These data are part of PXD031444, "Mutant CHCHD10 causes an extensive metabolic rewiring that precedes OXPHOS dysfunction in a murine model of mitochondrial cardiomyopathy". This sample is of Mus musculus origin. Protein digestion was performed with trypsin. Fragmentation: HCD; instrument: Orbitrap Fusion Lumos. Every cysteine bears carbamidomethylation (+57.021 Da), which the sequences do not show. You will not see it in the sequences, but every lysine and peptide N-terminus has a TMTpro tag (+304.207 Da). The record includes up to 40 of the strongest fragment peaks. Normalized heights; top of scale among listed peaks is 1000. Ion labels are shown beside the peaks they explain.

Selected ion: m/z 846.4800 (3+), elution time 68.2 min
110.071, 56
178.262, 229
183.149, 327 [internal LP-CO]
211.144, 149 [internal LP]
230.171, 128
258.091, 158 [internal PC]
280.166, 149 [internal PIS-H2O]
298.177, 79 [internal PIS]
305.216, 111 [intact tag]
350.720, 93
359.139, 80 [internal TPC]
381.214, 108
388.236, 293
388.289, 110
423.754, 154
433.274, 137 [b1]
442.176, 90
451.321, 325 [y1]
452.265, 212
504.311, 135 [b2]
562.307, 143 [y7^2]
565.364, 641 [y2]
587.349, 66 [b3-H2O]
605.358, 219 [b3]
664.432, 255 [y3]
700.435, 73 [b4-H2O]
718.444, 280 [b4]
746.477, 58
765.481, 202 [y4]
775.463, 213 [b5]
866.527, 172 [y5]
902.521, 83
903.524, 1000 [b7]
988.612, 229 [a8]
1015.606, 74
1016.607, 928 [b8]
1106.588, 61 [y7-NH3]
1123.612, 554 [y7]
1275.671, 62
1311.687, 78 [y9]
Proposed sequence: QATLGAGLPISTPCTTVNK
Confidence in the match: 99%
Error: +0.1 ppm
Matched intensity: 79%
Bond coverage: 14 of 18
Organism: Mus musculus
Residues whose order the peaks leave open: A6-G7, P9-I10, S11-T12, P13-C14